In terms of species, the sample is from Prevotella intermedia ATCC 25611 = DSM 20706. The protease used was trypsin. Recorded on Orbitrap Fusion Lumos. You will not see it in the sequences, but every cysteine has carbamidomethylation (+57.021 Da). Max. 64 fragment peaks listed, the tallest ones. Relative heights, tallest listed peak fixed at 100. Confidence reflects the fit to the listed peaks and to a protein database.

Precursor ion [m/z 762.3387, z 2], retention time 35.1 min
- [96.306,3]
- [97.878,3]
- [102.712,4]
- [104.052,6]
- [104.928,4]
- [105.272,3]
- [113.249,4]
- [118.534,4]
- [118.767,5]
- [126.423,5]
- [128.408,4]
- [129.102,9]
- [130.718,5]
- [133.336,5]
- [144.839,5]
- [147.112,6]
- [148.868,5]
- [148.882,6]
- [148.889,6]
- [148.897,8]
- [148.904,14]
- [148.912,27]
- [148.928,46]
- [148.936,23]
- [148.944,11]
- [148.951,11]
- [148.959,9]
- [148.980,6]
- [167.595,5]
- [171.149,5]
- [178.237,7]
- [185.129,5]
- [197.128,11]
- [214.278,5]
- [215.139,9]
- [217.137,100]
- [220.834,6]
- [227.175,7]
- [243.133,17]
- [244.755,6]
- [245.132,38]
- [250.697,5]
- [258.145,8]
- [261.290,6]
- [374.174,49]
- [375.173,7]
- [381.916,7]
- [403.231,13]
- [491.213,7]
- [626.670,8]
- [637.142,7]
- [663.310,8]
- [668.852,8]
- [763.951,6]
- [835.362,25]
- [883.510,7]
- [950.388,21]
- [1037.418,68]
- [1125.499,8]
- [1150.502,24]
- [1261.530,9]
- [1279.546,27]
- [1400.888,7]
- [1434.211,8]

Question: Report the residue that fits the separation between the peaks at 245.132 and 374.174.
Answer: Observed difference: 129.042. Matching residue: glutamate (E). Residue mass: 129.043.

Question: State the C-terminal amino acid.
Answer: Residue: lysine (K).

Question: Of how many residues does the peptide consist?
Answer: It contains 14 residues.

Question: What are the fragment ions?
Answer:
a2: 217.137
y10: 1037.418
b3: 374.174
b2: 245.132
y12: 1279.546
y8: 835.362
y11: 1150.502
y9: 950.388
int(IE): 243.133
y4: 403.231
int(IE-CO): 215.139
y1-H2O: 129.102
y12-H2O: 1261.530
y6: 663.310
y2-NH3: 258.145
y1: 147.112
immonium M: 104.052

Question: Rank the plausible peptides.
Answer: MIEISDGDMEGAQK
Match confidence: firm

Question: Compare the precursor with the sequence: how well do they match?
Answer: Calculated m/z: 762.3394; error: -1.0 ppm.

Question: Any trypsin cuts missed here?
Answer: No.

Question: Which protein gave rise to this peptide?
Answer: Uncharacterized protein (CTI18_06305, A0A1P8JLU3), residues 65 to 78; number of other genes with the same peptide: 5.

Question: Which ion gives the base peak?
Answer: The peak at m/z 217.137 is the ion a2, which here means the first 2 residues (MI), charge 1+, minus CO.